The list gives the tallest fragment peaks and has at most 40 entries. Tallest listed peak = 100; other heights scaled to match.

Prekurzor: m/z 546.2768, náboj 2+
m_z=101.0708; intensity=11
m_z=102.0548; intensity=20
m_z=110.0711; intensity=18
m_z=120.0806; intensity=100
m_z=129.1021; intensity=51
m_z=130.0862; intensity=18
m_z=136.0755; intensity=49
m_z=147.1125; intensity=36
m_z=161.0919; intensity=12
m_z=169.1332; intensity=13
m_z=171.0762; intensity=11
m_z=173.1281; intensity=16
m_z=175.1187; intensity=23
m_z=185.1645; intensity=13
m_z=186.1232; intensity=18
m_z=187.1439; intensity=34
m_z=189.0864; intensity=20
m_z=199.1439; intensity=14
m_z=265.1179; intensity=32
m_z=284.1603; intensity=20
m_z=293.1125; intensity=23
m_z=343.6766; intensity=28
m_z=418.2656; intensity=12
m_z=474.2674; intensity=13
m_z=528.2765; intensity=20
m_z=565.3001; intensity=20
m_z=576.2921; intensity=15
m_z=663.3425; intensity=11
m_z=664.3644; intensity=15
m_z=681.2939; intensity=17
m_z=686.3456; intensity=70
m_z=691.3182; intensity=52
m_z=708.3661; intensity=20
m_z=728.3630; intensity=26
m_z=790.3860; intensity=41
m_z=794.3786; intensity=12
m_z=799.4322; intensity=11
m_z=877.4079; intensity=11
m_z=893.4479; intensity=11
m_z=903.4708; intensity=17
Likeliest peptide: TSLVDQMAAR (99%)
Molecular formula: C44H78N14O16S
Calculated mass: 1090.5441 Da
Error: -4.6 ppm
Precursor neutral mass: 1090.539 Da
Stretches of unproven order: T1-S2, Q6-A9
Peak labels:
175.1187	y1+
576.2921	y5+
691.3182	y6+
790.3860	y7+
903.4708	y8+
189.0864	b2+
171.0762	b2-H2O+
284.1603	b3-H2O+
161.0919	a2+
101.0708	Imm-Q

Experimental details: Enzymatic digestion was performed using trypsin. Fragment spectra were generated by HCD and measured on Orbitrap Exploris 480.